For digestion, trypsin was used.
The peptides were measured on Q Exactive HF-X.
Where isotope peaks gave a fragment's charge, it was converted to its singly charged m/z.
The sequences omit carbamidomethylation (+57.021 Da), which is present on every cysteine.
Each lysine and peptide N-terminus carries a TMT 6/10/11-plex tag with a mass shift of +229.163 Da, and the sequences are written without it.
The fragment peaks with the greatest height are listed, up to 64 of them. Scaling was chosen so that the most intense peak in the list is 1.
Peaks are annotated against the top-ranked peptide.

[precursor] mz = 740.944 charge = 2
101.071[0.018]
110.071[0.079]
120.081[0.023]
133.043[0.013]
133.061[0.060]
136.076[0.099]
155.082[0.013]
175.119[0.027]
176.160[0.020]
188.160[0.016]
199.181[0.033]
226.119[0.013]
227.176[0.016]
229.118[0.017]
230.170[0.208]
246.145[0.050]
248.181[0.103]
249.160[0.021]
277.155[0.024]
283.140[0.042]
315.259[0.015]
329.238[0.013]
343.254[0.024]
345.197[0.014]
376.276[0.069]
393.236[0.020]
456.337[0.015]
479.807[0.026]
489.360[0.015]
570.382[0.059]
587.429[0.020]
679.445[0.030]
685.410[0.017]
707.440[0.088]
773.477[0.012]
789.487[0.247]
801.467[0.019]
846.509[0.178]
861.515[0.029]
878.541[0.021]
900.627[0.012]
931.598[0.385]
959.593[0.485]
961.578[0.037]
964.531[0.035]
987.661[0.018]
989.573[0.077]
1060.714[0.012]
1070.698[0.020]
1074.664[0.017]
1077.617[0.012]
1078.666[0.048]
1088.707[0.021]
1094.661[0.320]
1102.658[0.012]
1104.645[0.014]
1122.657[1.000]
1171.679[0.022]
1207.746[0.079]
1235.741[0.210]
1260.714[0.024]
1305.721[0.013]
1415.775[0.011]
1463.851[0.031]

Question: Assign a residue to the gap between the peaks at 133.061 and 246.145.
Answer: Here the gap is 113.084, a match for leucine or isoleucine (L/I) with its residue mass of 113.084.

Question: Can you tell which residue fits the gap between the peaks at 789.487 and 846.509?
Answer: A residue mass of 57.021, that of glycine (G), matches the observed gap of 57.022.

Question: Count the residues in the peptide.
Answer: Number of residues: 9.

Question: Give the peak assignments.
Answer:
  133.061 y1+
  246.145 y2+
  587.429 b1+
  789.487 b3+
  846.509 b4+
  959.593 b5+
  1122.657 b6+
  1235.741 b7+
  229.118 y2-NH3+
  1104.645 b6-H2O+
  931.598 a5+
  1094.661 a6+
  1207.746 a7+
  199.181 internal II-CO
  227.176 internal II
  249.160 internal IY-CO
  277.155 internal IY
  136.076 immonium Y
  230.170 whole tag

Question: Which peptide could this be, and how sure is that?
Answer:
* KSDGIYIIN (prob. 0.99)